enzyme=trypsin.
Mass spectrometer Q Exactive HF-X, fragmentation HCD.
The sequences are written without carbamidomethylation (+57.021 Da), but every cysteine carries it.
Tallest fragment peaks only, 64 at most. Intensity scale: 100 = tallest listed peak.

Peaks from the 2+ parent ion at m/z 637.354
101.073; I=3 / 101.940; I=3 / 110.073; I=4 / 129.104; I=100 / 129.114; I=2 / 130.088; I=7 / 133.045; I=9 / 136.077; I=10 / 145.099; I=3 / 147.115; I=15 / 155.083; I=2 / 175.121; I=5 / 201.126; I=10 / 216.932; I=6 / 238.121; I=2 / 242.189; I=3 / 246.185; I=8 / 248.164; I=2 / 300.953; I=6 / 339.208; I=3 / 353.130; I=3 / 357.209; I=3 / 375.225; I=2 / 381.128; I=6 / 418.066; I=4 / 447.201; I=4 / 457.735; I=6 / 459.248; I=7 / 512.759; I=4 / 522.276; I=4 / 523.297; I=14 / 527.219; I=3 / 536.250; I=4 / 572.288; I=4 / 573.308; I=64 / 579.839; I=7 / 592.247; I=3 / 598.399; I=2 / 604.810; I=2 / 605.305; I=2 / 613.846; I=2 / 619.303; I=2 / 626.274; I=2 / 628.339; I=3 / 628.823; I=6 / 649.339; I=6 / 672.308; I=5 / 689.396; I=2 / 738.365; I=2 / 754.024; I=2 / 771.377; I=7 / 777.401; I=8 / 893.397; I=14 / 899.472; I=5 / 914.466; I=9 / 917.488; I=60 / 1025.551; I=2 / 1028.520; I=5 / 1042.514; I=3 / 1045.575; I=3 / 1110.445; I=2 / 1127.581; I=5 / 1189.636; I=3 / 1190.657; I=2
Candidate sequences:
1) DLKPMKADEVK, probability 99%
Modifications: none | Molecular formula: C55H96N14O18S | Monoisotopic mass: 1272.6748 Da | Matched intensity: 53% | Backbone bonds with an ion: 7 of 10 | From protein: Butanediol dehydrogenase (bdhA, A0A1D2L4Z9)
What each peak is:
  147.115 y1
  246.185 y2
  375.225 y3
  689.396 y6
  917.488 y8
  459.248 y8++
  1045.575 y9
  523.297 y9++
  579.839 y10++
  357.209 b3
  899.472 b8
  1028.520 b9
  1127.581 b10
  129.104 y1-H2O
  130.088 y1-NH3
  339.208 b3-H2O
  201.126 a2
  628.339 prec-H2O++
  628.823 prec-NH3++
  672.308 PMKADE internal